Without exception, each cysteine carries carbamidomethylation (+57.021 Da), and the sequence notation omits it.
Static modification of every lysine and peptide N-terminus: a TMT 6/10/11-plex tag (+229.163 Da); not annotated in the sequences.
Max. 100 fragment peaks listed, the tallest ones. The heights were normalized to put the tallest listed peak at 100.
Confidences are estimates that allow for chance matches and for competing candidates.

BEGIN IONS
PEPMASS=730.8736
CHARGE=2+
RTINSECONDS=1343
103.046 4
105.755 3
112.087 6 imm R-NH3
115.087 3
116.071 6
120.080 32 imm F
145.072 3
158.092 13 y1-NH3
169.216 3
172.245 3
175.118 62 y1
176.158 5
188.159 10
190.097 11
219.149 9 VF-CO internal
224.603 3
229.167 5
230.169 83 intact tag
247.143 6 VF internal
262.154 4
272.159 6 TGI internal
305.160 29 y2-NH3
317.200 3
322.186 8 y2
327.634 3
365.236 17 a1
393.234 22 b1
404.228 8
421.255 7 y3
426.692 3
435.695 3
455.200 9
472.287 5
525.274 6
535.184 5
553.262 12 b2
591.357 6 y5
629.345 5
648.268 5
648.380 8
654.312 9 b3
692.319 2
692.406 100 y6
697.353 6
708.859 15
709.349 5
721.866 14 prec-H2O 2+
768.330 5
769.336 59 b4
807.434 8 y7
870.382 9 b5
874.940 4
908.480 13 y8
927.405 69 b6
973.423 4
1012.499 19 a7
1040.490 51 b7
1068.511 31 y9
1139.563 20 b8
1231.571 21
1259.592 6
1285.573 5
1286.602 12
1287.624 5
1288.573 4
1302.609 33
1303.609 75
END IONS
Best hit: YCTDTGIVFR (confident)
Elemental formula: C62[13C]4H102N15[15N]O19S
Calculated mass: 1459.7332 Da
Error: -0.4 ppm
Explained intensity: 69%
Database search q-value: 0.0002
Precursor neutral mass: 1459.733 Da

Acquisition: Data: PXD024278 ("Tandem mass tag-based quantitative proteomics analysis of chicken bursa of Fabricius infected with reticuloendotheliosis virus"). The analysed material came from Gallus gallus. Sample conditions: strain: specific-pathogen-free chicken; material: bursa of Fabricius; fraction: 5. Cleavage enzyme: trypsin. The fragmentation method was HCD, and the measurements were made on Q Exactive Plus.